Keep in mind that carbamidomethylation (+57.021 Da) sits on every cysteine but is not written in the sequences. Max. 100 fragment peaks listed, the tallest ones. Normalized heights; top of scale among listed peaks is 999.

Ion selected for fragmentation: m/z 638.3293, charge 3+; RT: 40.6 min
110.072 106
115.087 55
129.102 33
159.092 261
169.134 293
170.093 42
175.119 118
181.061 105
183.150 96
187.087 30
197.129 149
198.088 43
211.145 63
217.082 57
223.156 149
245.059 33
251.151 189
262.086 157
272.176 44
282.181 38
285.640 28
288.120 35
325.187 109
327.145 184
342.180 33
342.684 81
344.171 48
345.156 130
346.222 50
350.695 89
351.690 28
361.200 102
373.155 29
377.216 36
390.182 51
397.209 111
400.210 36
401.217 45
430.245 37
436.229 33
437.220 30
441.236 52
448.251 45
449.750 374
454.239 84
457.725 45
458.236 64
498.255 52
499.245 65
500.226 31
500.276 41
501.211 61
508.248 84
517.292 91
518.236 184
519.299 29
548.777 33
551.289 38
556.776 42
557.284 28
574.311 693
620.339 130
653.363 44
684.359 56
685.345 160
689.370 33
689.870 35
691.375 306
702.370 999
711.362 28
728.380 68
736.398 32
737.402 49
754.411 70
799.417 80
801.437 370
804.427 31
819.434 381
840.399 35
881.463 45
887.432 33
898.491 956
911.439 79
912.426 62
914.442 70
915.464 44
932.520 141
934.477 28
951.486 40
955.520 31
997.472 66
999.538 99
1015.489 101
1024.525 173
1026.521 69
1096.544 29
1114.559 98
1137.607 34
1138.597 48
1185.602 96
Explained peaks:
175.12,y1
361.20,y2
517.29,y4
574.31,y5
702.37,y6
351.69,y6^2+
801.44,y7
898.49,y8
449.75,y8^2+
999.54,y9
500.28,y9^2+
1114.56,y10
1185.60,y11
262.09,b2
390.18,b3
518.24,b4
728.38,b6
799.42,b7
400.21,b7^2+
914.44,b8
457.73,b8^2+
1015.49,b9
508.25,b9^2+
556.78,b10^2+
344.17,y2-NH3
557.28,y5-NH3
685.35,y6-NH3
881.46,y8-NH3
441.24,y8-NH3^2+
548.78,y10-H2O^2+
689.37,y13-H2O^2+
198.09,b2-CH4SO
245.06,b2-NH3
373.16,b3-NH3
454.24,b4-CH4SO
500.23,b4-H2O
501.21,b4-NH3
951.49,b9-CH4SO
997.47,b9-H2O
499.25,b9-H2O^2+
169.13,internal PV-CO
183.15,internal PL-CO
197.13,internal PV
211.15,internal PL
217.08,internal DT
282.18,internal PLA
288.12,internal ADT
325.19,internal PVQ
342.18,internal VQGG
397.21,internal PLAD
498.26,internal PLADT
159.09,Imm-W
689.87,y13-H2O^2+ isotope
First choice: NM(ox)KQPLADTPVQGGVWR
ID confidence: very strong
Close rivals: none
PTMs: oxidation on M2
Calculated monoisotopic mass: 1911.9625 Da
Error: +1.9 ppm
Explained intensity: 67%
Protein match: Diphthine methyltransferase (DPH7, Q9BTV6)
Location: 271-287
Taxon: Homo sapiens
Measured neutral mass: 1911.966 Da
Stretches of unproven order: N1-M2, P5-L6, G14-V15
Probable co-eluting peptide: GTWLQATAATTR (2+, m/z 638.84): b3 345.16, y3 377.22, y4 448.25, y6 620.34, y7 691.38, y8 819.43, y9 932.52

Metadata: The sample was obtained from Homo sapiens. Proteolytic enzyme: trypsin. The experiment used HCD for fragmentation.